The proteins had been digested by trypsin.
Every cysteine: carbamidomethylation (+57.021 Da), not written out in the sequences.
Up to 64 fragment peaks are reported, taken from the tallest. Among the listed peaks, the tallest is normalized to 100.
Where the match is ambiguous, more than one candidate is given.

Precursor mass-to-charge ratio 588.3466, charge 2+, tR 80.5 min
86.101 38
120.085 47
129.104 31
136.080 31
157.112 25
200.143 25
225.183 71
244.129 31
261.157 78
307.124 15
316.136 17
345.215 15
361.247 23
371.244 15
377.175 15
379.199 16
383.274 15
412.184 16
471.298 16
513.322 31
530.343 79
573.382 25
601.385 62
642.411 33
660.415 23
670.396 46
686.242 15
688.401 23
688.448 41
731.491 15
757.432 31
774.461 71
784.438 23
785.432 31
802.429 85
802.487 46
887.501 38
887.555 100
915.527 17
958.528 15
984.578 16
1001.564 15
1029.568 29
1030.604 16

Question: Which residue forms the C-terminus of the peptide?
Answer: The residue is lysine (K).

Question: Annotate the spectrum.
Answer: y2-NH3 (244.129), y2 (261.157), b3 (383.274), b4-NH3 (513.322), b4 (530.343), a5 (573.382), b5 (601.385), a6 (660.415), b6-H2O (670.396), b6 (688.401), b7-H2O (784.438), b7-NH3 (785.432), b8 (915.527), y9-H2O (1001.564), b9 (1029.568)

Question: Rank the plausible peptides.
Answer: {"RIIFASNLNK": "secure, 99%"}

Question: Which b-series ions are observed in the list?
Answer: b3, b4, b5, b6, b8 and b9.

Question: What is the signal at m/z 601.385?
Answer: The peak at m/z 601.385 is the ion b5, which here means the first 5 residues (RIIFA), charge 1+.

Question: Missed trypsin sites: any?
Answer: The enzyme failed to cut after R1, giving a count of 1.

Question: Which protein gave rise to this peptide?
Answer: ATP-dependent Clp protease ATP-binding subunit ClpX (clpX, O25926, Helicobacter pylori), residues 22 to 31.